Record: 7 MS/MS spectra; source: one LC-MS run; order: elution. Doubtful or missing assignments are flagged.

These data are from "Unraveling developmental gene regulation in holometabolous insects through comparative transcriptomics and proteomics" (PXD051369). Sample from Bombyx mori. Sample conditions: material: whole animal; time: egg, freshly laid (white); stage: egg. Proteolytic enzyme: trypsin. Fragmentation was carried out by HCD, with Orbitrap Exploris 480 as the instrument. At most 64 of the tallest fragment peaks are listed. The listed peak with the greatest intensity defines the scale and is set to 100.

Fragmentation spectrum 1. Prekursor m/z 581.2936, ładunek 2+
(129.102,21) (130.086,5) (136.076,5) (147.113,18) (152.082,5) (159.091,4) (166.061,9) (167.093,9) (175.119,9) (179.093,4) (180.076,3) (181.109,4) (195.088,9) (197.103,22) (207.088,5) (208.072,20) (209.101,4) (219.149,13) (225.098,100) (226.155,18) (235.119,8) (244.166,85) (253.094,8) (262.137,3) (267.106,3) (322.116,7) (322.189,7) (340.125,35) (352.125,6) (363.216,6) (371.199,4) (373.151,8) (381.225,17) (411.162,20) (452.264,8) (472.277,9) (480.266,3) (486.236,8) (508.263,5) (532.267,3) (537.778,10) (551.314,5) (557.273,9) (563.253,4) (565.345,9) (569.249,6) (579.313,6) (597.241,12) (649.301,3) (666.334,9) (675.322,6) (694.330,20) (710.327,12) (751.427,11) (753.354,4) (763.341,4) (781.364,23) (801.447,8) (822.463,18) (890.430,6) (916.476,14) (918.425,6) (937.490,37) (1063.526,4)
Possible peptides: {"SHDAWLAHPK": "99%"}
Share of listed intensity explained: 71% | Protein's organism: Bombyx mori | Measured neutral mass: 1160.573 Da | Residues the ladder does not order: none
Fragment ions: [(129.102, "y1-H2O"), (130.086, "y1-NH3"), (147.113, "y1"), (159.091, "immonium W"), (197.103, "a2"), (207.088, "b2-H2O"), (225.098, "b2"), (226.155, "y2-H2O"), (235.119, "internal-HP"), (244.166, "y2"), (253.094, "internal-HD"), (322.116, "b3-H2O"), (322.189, "internal-LAH"), (340.125, "b3"), (363.216, "y3-H2O"), (373.151, "internal-DAW"), (381.225, "y3"), (411.162, "b4"), (452.264, "y4"), (486.236, "internal-DAWL"), (537.778, "y9 2+"), (565.345, "y5"), (569.249, "a5"), (597.241, "b5"), (710.327, "b6"), (751.427, "y6"), (781.364, "b7"), (822.463, "y7"), (890.430, "a8"), (918.425, "b8"), (937.490, "y8")]

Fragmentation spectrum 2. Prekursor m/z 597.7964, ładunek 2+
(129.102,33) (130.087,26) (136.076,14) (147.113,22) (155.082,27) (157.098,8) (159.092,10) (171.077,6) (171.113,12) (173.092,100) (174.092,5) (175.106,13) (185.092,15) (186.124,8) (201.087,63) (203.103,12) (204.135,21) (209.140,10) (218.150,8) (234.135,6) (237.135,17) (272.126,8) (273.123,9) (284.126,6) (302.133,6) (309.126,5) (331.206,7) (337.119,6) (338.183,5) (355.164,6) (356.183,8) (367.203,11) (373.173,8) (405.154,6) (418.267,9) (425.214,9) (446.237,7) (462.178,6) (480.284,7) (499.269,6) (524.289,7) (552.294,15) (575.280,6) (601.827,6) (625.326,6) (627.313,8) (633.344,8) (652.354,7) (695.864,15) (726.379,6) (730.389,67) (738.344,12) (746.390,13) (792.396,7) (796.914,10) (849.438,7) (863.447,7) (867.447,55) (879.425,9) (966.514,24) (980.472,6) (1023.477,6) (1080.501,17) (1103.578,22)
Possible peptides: {"LGGSSC(+57.02)DVSIAK at M+1": "90%"}
Share of listed intensity explained: 16% | Protein's organism: Bombyx mori | Measured neutral mass: 1193.578 Da (M+1 peak) | Residues the ladder does not order: G3-S4, C6-V8, S9-I10
Fragment ions: [(129.102, "y1-H2O"), (130.087, "y1-NH3"), (147.113, "y1"), (171.113, "b2"), (218.150, "y2"), (418.267, "y4"), (792.396, "y7"), (879.425, "y8"), (1023.477, "y10"), (1080.501, "y11")]

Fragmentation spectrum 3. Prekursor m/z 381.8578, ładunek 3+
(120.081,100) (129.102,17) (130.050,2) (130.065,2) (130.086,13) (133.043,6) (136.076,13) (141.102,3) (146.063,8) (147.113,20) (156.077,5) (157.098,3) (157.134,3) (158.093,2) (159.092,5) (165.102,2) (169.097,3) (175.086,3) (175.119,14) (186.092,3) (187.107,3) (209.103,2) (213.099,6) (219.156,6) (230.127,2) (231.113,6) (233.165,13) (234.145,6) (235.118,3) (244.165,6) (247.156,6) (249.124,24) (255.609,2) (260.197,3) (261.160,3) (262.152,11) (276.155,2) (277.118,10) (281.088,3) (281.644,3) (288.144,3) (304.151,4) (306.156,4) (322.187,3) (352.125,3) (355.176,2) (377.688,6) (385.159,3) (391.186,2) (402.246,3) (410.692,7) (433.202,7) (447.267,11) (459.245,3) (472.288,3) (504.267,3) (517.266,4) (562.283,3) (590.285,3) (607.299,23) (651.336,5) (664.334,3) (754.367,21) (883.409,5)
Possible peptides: {"LFEFC(+57.02)K(+57.02)SR": "90%"}
Share of listed intensity explained: 54% | Measured neutral mass: 1142.552 Da | Residues the ladder does not order: L1-F2
Fragment ions: [(120.081, "immonium F"), (133.043, "immonium C(cam)"), (158.093, "y1-NH3"), (175.119, "y1"), (233.165, "a2"), (249.124, "internal-FE-CO"), (261.160, "b2"), (262.152, "y2"), (277.118, "internal-FE"), (304.151, "y4 2+"), (377.688, "y5 2+"), (433.202, "b6-NH3 2+"), (447.267, "y3"), (607.299, "y4"), (754.367, "y5"), (883.409, "y6")]

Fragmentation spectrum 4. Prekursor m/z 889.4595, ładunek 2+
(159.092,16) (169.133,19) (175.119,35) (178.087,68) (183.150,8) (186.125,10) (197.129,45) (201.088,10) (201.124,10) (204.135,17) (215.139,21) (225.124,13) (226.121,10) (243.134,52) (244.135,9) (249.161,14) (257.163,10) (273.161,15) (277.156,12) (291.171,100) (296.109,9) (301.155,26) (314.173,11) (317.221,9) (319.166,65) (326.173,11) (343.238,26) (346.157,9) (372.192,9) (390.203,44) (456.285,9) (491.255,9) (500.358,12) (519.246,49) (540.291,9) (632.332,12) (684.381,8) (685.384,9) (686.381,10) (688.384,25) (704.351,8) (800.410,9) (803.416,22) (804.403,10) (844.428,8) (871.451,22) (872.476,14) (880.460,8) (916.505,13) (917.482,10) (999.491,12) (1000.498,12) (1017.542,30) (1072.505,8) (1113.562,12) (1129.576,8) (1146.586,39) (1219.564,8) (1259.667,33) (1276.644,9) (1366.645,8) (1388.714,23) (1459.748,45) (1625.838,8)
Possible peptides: {"(+42.01)-YLAELETLDC(+57.02)GKPVK": "80%", "anything else": "20%"}
Measured neutral mass: 1776.904 Da
Fragment ions: [(169.133, "internal-PV-CO"), (178.087, "a1"), (186.125, "internal-GK"), (197.129, "internal-PV"), (201.088, "internal-AE"), (215.139, "internal-TL"), (225.124, "internal-EL-H2O"), (243.134, "internal-EL"), (291.171, "a2"), (301.155, "b2-H2O"), (314.173, "internal-LAE"), (319.166, "b2"), (343.238, "y3"), (346.157, "internal-C(+57.02)GK"), (372.192, "b3-H2O"), (390.203, "b3"), (491.255, "a4"), (519.246, "b4"), (632.332, "b5"), (688.384, "y6"), (803.416, "y7"), (880.460, "precursor-H2O 2+"), (916.505, "y8"), (1017.542, "y9"), (1146.586, "y10"), (1259.667, "y11"), (1388.714, "y12"), (1459.748, "y13")]

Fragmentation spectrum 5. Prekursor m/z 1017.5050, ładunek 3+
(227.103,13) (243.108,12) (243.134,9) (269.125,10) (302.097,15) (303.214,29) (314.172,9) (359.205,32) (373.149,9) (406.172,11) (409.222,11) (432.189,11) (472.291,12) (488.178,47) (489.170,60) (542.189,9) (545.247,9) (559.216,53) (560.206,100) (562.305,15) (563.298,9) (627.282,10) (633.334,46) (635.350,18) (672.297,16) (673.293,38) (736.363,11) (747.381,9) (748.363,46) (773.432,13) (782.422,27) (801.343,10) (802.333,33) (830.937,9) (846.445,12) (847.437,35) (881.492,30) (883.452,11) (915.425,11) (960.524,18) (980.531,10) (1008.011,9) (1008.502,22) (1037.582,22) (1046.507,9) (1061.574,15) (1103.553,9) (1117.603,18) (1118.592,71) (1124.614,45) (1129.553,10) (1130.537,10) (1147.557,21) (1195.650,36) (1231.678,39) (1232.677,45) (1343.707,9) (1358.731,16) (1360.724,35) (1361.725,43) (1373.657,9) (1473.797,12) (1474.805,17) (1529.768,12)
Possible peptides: not identified
Measured neutral mass: 3049.493 Da

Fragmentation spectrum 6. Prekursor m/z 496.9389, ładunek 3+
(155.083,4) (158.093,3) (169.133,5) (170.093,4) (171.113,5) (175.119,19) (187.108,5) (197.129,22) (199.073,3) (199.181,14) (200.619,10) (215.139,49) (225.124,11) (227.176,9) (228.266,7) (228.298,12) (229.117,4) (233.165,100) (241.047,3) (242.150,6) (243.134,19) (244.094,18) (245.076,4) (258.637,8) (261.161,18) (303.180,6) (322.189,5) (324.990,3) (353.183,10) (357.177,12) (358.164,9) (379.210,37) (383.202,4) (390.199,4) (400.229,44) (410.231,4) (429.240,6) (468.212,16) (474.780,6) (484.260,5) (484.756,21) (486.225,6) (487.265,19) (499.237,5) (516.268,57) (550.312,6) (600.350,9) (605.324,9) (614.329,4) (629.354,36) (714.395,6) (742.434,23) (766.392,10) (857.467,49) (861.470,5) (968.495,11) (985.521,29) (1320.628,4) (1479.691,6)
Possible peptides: {"FIELQDLLHGFR at M+1": "99%"}
Share of listed intensity explained: 70% | Measured neutral mass: 1487.795 Da (M+1 peak) | Residues the ladder does not order: F1-I2
Fragment ions: [(158.093, "y1-NH3"), (175.119, "y1"), (199.181, "internal-LL-CO"), (215.139, "internal-IE-CO"), (225.124, "internal-IE-H2O"), (227.176, "internal-LL"), (229.117, "internal-DL"), (233.165, "a2"), (242.150, "internal-LQ"), (243.134, "internal-IE"), (244.094, "internal-QD"), (258.637, "y4 2+"), (261.161, "b2"), (322.189, "y2"), (357.177, "internal-LQD"), (379.210, "y3"), (390.199, "b3"), (429.240, "y7 2+"), (484.260, "y8-H2O 2+"), (484.756, "y8-NH3 2+"), (499.237, "y4-NH3"), (516.268, "y4"), (605.324, "y10-H2O 2+"), (614.329, "y10 2+"), (629.354, "y5"), (742.434, "y6"), (857.467, "y7"), (968.495, "y8-NH3"), (985.521, "y8")]

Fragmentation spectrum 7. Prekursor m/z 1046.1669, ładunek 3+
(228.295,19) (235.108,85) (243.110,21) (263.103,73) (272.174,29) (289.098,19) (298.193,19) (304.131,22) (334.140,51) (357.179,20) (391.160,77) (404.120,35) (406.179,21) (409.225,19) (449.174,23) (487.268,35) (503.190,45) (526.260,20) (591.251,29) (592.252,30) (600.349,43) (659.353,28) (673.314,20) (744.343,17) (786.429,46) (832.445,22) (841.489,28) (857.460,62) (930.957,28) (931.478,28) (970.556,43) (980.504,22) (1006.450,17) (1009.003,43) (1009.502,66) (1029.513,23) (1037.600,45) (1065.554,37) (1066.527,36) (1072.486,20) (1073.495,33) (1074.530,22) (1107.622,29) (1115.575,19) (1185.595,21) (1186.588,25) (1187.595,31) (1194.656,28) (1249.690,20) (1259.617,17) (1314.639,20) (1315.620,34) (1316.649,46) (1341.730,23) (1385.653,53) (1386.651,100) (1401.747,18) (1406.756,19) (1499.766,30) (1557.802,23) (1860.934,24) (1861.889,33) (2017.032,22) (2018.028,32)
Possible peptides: {"DFAGIDC(+57.02)QVIGVSTDSEFSHLAWINTPR at M+1": "99%"}
Share of listed intensity explained: 49% | Protein's organism: Bombyx mori | Measured neutral mass: 3135.479 Da (M+1 peak) | Residues the ladder does not order: D1-F2, D6-V9, S13-D15, S16-E17, N25-T26, P27-R28
Fragment ions: [(235.108, "a2"), (263.103, "b2"), (272.174, "y2"), (334.140, "b3"), (357.179, "internal-AGID"), (391.160, "b4"), (409.225, "internal-SHLA"), (487.268, "y4"), (600.349, "y5"), (786.429, "y6"), (857.460, "y7"), (930.957, "y16 2+"), (970.556, "y8"), (980.504, "y17 2+"), (1006.450, "b9"), (1009.003, "y18 2+"), (1009.502, "y18 2+ 13C"), (1065.554, "y19 2+"), (1107.622, "y9"), (1194.656, "y10"), (1316.649, "y23 2+"), (1341.730, "y11"), (1557.802, "y13"), (1860.934, "y16"), (2017.032, "y18"), (2018.028, "y18 13C")]